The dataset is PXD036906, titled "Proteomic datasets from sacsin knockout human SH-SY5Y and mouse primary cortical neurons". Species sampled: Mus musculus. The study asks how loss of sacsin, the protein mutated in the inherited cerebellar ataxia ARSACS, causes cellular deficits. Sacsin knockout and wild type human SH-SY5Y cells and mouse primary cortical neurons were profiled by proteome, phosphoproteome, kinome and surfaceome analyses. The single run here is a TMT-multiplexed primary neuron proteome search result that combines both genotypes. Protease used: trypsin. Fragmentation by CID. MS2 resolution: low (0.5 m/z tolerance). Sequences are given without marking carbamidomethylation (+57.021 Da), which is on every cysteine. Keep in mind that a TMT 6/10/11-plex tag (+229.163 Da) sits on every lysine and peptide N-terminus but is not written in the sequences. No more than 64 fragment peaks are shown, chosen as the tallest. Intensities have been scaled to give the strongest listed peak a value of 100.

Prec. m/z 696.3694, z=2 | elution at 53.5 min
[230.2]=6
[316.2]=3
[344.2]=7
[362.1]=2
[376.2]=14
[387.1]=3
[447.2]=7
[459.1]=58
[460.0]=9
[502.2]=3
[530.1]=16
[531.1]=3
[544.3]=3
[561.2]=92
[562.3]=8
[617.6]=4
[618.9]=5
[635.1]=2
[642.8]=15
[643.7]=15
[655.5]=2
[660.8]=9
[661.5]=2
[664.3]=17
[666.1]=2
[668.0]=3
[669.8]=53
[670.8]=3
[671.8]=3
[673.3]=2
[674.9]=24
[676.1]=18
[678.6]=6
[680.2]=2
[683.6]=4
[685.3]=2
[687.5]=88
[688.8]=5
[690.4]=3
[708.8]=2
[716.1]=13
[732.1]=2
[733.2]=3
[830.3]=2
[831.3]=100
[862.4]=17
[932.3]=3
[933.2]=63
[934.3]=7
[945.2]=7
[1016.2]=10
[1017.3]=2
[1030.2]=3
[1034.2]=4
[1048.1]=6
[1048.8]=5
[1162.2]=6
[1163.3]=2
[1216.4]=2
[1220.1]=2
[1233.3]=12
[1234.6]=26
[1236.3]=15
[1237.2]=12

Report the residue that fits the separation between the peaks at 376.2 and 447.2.
Between the peaks lies a gap of 71.0, matching alanine (A), for which the residue mass is 71.0.

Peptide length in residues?
8 residues in total.

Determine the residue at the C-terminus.
Lysine, symbol K.

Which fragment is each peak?
316.2 a1, 344.2 b1, 376.2 y1, 447.2 y2, 459.1 b2, 460.0 b2 M+1, 502.2 a3, 530.1 b3, 531.1 b3 M+1, 544.3 y3-NH3, 561.2 y3, 562.3 y3 M+1, 676.1 y4, 687.5 prec-H2O++, 716.1 b4, 831.3 b5, 862.4 y5, 933.2 y6, 934.3 y6 M+1, 945.2 b6, 1016.2 b7, 1017.3 b7 M+1

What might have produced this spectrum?
NDAWDNAK
Reliability: 99%
Not ruled out: none close

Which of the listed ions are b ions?
b1, b2, b3, b4, b5, b6 and b7.